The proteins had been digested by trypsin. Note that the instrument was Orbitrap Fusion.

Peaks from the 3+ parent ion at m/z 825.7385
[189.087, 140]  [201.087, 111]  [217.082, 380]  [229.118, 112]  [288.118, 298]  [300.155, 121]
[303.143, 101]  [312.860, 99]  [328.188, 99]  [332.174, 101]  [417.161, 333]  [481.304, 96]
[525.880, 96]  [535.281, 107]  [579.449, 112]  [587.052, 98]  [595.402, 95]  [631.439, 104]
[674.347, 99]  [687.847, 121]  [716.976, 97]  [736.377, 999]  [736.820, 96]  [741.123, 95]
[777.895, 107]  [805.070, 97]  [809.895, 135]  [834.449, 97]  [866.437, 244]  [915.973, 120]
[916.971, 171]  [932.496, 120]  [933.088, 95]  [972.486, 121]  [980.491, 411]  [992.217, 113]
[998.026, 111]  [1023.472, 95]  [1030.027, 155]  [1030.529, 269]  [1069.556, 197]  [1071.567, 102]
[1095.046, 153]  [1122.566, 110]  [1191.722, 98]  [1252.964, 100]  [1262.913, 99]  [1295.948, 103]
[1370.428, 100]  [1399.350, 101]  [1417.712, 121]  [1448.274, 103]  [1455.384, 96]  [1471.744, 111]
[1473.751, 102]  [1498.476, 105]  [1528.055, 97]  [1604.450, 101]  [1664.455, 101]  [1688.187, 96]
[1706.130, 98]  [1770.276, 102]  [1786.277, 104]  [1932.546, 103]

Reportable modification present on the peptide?
Yes: oxidation on M9.

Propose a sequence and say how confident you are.
SEAEVEVLM[+15.9949]PGFTHLQNAMTVR
Est. probability: 0.99

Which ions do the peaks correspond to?
a2 at 189.087, internal EA at 201.087, b2 at 217.082, internal EV at 229.118, b3 at 288.118, internal AEV at 300.155, internal VEV at 328.188, b4 at 417.161, y9^2+ at 535.281, y12^2+ at 687.847, y13^2+ at 736.377, y14-CH4SO^2+ at 777.895, y14^2+ at 809.895, y15^2+ at 866.437, y16^2+ at 915.973, y8 at 932.496, y17^2+ at 980.491, y18-CH4SO^2+ at 998.026, y18^2+ at 1030.027, y18^2+ 13C at 1030.529, y9 at 1069.556, y13 at 1471.744

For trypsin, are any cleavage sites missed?
It has none.

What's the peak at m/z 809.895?
m/z 809.895 is assigned as y14^2+, that is, the last 14 residues (MPGFTHLQNAMTVR), charge 2+.

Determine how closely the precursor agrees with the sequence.
Error +0.1 ppm vs. calculated m/z 825.7384.

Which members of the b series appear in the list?
b2, b3 and b4.